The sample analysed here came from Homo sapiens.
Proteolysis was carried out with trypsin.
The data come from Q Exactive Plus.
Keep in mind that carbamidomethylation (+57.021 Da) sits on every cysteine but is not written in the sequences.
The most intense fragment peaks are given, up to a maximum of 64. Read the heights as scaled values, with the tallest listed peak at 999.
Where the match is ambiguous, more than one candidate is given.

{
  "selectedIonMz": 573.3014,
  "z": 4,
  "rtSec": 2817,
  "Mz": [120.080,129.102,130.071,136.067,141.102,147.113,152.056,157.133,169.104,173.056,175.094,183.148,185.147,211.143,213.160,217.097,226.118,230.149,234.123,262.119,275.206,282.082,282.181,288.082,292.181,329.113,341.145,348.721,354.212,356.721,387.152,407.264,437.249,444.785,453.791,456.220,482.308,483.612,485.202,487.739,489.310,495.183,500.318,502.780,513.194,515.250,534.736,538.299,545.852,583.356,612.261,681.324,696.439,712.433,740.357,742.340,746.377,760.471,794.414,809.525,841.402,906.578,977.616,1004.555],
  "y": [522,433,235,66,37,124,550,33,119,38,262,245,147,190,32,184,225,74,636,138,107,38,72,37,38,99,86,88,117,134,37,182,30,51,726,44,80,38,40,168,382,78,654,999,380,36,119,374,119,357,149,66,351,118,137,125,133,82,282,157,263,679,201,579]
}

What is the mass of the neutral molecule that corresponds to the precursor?
Take the m/z, subtract 1.00728, multiply what remains by 4, and you get 2289.176 Da.

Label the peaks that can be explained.
- imm F, 120.080
- y1-H2O, 129.102
- y1, 147.113
- int DG, 173.056
- int PL-CO, 183.148
- int PL, 211.143
- int VI, 213.160
- int PQ, 226.118
- int TK, 230.149
- a2, 234.123
- b2, 262.119
- y2, 275.206
- int IAP, 282.181
- int DGD, 288.082
- y5-H3PO4^2, 292.181
- int PQD, 341.145
- y6-H3PO4^2, 348.721
- int KPQ, 354.212
- int DGDV, 387.152
- y8-H3PO4^2, 453.791
- y4-H2O, 482.308
- y9-H3PO4^2, 489.310
- y4, 500.318
- y8^2, 502.780
- int PQDGD, 513.194
- y9^2, 538.299
- y10-H3PO4^2, 545.852
- y5-H3PO4, 583.356
- int PQDGDV, 612.261
- y5, 681.324
- y6-H3PO4, 696.439
- y6, 794.414
- y7-H3PO4, 809.525
- y8-H3PO4, 906.578
- y9-H3PO4, 977.616
- y8, 1004.555

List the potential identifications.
{"NFTKPQDGDVIAPLIT(ph)PQKK": "99%"}

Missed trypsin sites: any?
Yes; the enzyme missed 1, after K19.